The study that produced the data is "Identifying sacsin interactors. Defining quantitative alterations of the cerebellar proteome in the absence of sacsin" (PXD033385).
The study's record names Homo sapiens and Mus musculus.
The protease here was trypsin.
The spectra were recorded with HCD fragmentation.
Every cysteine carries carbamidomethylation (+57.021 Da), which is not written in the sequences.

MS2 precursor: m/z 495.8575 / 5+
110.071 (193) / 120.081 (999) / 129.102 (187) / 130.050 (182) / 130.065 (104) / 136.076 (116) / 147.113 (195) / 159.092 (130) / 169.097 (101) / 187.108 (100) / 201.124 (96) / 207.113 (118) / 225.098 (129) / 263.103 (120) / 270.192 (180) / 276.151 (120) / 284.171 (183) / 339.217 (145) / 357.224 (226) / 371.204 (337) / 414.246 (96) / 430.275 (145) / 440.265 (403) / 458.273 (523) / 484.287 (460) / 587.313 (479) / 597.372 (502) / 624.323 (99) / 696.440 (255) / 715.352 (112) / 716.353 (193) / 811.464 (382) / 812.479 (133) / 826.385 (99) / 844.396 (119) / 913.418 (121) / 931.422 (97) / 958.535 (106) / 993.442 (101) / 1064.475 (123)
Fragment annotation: 110.071 is Imm-H | 120.081 is Imm-F | 129.102 is y1-H2O | 147.113 is y1 | 159.092 is Imm-W | 201.124 is int LS | 225.098 is int SH | 263.103 is int FD | 270.192 is b2 | 284.171 is y2 | 339.217 is b3-H2O | 357.224 is b3 | 371.204 is y3 | 430.275 is a4 | 440.265 is b4-H2O | 458.273 is b4 | 484.287 is y4 | 587.313 is b5 | 597.372 is y5 | 696.440 is y6 | 716.353 is b6 | 811.464 is y7 | 958.535 is y8
Assignment: RLSTEEATRWAESFDVLLSHK
Est. probability: 99%
Modified residues: none | Formula: C109H171N31O35 | Calculated monoisotopic mass: 2474.2554 Da | Error: -1.7 ppm | Intensity explained: 77% | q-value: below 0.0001 | Source protein: Regulator of G-protein signaling 8 (Rgs8, Q8BXT1) | Position in protein: 44-64 | Residues the ladder does not order: R1-L2, A7-S13